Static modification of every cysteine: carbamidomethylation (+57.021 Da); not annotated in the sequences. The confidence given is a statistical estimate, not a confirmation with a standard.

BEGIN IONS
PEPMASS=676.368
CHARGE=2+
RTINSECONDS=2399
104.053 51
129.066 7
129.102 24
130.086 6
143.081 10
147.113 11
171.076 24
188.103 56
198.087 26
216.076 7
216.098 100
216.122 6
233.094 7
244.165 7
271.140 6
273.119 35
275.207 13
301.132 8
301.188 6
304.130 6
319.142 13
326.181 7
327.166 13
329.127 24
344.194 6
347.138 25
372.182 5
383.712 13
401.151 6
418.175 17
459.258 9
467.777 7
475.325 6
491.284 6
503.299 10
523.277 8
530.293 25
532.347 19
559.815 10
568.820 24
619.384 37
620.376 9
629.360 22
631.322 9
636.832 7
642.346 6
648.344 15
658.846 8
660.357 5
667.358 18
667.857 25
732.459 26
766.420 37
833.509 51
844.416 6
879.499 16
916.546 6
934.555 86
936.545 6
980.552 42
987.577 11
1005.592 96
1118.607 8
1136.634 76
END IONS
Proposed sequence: NTMATTLSGTVKK
Confidence: confident
Modified residues: none; Elemental formula: C56H102N16O20S; Calculated monoisotopic mass: 1350.7177 Da; Intensity explained: 67%; Backbone bonds with an ion: 9 of 12; Order not shown by the fragments: N1-T2, L7-S8, T10-V11
Fragment assignments:
  216.098 b2
  1005.592 y10
  934.555 y9
  1136.634 y11
  188.103 a2
  833.509 y8
  104.053 immonium M
  198.087 b2-18
  732.459 y7
  347.138 b3
  667.857 prec-17^2
  129.102 y1-18
  329.127 b3-18
  568.820 y11^2
  532.347 y5
  667.358 prec-18^2
  418.175 b4
  319.142 a3
  275.207 y2
  147.113 y1
  987.577 y10-18
  559.815 y11-18^2
  503.299 y10^2
  467.777 y9^2
  233.094 internal TM
  304.130 internal TMA
  916.546 y9-18
  301.188 y6-18^2
  130.086 y1-17
  401.151 b4-17
  475.325 y4
Looks chimeric with: TNGVTLHVASAGPK/2 at m/z 676.37, with y2 244.165, b3 273.119, y5 459.258, y6 530.293, y7 629.360, y8 766.420, y9 879.499, y10 980.552

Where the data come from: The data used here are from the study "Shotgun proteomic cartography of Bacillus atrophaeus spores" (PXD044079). The sample comes from Bacillus atrophaeus ATCC 9372. Sample details: strain: ATCC 9372; material: spores; extract: SDS-PAGE single band, trypsin digest. Protein digestion was performed with trypsin. Instrument used: Q Exactive HF.